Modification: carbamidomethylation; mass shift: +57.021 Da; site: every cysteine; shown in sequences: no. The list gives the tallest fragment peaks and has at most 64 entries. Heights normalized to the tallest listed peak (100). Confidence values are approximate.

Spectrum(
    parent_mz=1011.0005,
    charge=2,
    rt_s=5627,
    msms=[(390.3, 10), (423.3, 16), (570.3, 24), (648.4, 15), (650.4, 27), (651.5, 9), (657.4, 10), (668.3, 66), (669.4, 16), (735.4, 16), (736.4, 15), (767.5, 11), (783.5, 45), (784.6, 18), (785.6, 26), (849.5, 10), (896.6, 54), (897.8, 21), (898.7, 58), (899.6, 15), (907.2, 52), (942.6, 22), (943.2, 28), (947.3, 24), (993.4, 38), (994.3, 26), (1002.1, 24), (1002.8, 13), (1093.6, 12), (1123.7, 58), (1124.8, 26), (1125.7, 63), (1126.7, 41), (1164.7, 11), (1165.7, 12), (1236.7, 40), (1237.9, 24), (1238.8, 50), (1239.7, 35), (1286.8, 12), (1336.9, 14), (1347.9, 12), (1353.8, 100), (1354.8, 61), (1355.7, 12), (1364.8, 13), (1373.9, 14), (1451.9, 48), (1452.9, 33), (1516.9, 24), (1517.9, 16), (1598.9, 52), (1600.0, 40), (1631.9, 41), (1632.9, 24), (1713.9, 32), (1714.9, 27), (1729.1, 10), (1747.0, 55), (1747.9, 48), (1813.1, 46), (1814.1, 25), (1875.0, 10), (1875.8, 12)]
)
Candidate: HAVDFSQINILDYDDKK
Est. probability: 0.99
Mods: none
Elemental formula: C90H137N23O30
Calculated monoisotopic mass: 2019.9902 Da
Share of listed intensity explained: 83%
Order taken from the database: N9-I10
Peak labels: 1353.8 b12; 668.3 y5; 1125.7 b10; 1354.8 b12 iso1; 898.7 b8; 1123.7 y9; 1747.0 b15; 896.6 y7; 1598.9 y13; 907.2 y15++; 1238.8 b11; 1747.9 b15 iso1; 1451.9 y12; 1813.1 y15; 783.5 y6; 1631.9 b14; 1126.7 b10 iso1; 1236.7 y10; 1600.0 y13 iso1; 1239.7 b11 iso1; 1452.9 y12 iso1; 1713.9 y14; 650.4 y5-H2O; 1714.9 y14 iso1; 785.6 b7; 1124.8 y9 iso1; 1814.1 y15 iso1; 570.3 b5; 1632.9 b14 iso1; 1516.9 b13; 1002.1 precursor-H2O++; 942.6 y16++; 897.8 y7 iso1; 784.6 y6 iso1; 423.3 b4; 669.4 y5 iso1; 1517.9 b13 iso1; 899.6 b8 iso1; 1364.8 y11; 1875.8 b16 iso1; 767.5 b7-H2O; 1875.0 b16; 657.4 b6; 390.3 y3; 651.5 y5-H2O iso1

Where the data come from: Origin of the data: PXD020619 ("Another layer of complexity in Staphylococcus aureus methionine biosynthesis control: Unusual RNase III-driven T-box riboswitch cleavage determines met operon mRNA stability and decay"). Sample species: Staphylococcus aureus subsp. aureus str. Newman. The sample: strain: Newman; material: cells; medium: chemically defined medium without methionine; treatment: methionine addition after methionine deprivation; dose: 10 mM methionine; time: 240 min after methionine addition; method: Orbitrap Elite, label-free. Proteins were subjected to digestion with trypsin. Fragmentation was carried out by CID. Low-resolution MS/MS; allow 0.5 m/z on fragment masses.